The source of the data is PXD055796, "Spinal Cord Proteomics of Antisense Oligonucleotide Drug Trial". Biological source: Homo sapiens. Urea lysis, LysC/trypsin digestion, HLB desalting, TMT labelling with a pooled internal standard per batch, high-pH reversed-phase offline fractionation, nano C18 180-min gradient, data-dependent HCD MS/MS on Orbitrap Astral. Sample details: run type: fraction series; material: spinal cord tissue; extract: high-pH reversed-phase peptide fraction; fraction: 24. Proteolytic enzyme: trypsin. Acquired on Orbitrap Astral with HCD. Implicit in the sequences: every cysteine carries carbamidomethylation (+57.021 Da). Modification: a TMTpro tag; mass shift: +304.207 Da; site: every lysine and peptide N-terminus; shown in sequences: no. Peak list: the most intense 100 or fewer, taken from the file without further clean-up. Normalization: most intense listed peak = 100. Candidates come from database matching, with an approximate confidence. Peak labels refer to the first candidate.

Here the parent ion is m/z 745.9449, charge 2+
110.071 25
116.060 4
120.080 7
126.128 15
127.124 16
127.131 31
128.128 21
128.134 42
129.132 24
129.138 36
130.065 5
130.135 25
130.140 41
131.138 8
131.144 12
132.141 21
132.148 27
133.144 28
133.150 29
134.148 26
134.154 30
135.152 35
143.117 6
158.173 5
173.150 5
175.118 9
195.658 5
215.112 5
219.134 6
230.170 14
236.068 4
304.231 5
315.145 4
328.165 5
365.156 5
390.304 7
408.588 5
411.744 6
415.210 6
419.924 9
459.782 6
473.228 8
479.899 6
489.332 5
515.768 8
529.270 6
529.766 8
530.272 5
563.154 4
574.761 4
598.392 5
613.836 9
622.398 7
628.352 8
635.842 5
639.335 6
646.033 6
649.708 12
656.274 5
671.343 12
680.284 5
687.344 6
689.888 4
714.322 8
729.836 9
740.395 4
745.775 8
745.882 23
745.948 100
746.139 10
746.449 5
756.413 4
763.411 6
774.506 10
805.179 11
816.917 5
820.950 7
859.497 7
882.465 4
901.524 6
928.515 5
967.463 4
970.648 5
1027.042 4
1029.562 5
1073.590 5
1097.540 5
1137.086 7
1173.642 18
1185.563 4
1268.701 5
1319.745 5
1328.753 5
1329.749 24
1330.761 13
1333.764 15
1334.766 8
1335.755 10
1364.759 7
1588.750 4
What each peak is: y1 +R 175.118, y9 901.524, y11 +AT 1073.590, b2 +IA 489.332, b5 +TLA 774.506, y2-NH3 215.112, a1 390.304, p^2 745.948, tag reporter 126.128, tag reporter 127.124, tag reporter 127.131, tag reporter 128.128, tag reporter 128.134, tag reporter 129.132, tag reporter 129.138, tag reporter 130.135, tag reporter 130.140, tag reporter 131.138, tag reporter 131.144, tag reporter 132.141, tag reporter 132.148, tag reporter 133.144, tag reporter 133.150, tag reporter 134.148, tag reporter 134.154, tag reporter 135.152, p^2 isotope 746.449
Candidates, best first:
#1 IATLASGLEVGR | 0.90
Mods: only the fixed ones; Chemical formula: C59[13C]7H116N16[15N]2O20; Monoisotopic mass: 1489.8789 Da; Backbone bonds with an ion: 5 of 11; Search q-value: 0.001; Protein match: Sodium/potassium-transporting ATPase subunit alpha-2 (ATP1A2, P50993); Residues: 268-279; Protein's organism: Homo sapiens; Measured neutral mass: 1489.875 Da